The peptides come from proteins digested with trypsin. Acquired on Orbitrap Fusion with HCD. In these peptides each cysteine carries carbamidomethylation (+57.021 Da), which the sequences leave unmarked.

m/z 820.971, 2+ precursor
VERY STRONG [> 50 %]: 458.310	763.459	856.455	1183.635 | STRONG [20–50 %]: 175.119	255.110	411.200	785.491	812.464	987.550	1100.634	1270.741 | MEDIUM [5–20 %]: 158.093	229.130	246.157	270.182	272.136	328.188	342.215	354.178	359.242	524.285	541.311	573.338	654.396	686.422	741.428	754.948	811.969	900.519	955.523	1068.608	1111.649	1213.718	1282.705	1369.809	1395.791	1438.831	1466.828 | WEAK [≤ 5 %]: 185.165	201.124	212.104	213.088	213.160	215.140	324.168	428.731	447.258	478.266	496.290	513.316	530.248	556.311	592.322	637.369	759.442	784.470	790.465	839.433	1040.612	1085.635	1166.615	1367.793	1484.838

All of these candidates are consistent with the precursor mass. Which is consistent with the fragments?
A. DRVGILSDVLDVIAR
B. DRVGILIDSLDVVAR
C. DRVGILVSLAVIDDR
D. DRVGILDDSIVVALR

The peptide is DRVGILSDVLDVIAR (A). Count the b and y ions that match: 28 for A, 14 for B, 11 for C and 16 for D.

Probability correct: 0.99
Ions assigned: y(1) = 175.119, y(2) = 246.157, y(3) = 359.242, y(4) = 458.310, y(5) = 573.338, y(6) = 686.422, y(7) = 785.491, y(8) = 900.519, y(9) = 987.550, y(10) = 1100.634, y(11) = 1213.718, y(12) = 1270.741, y(13) = 1369.809, y(14)^2+ = 763.459, b(2) = 272.136, b(5) = 541.311, b(6) = 654.396, b(7) = 741.428, b(8) = 856.455, b(8)^2+ = 428.731, b(9) = 955.523, b(9)^2+ = 478.266, b(10) = 1068.608, b(11) = 1183.635, b(11)^2+ = 592.322, b(12) = 1282.705, b(13) = 1395.791, b(14) = 1466.828, y(1)-17 = 158.093, y(2)-17 = 229.130, y(3)-17 = 342.215, y(5)-17 = 556.311, y(14)-17^2+ = 754.948, b(2)-17 = 255.110, b(3)-17 = 354.178, b(4)-17 = 411.200, b(5)-17 = 524.285, b(6)-17 = 637.369, b(8)-17 = 839.433, b(11)-17 = 1166.615, a(5) = 513.316, a(10) = 1040.612, a(13) = 1367.793, a(14) = 1438.831, parent-18^2+ = 811.969, parent-17^2+ = 812.464, internal VL-28 = 185.165, internal LS = 201.124, internal VL = 213.160, internal VGI = 270.182, internal DVL = 328.188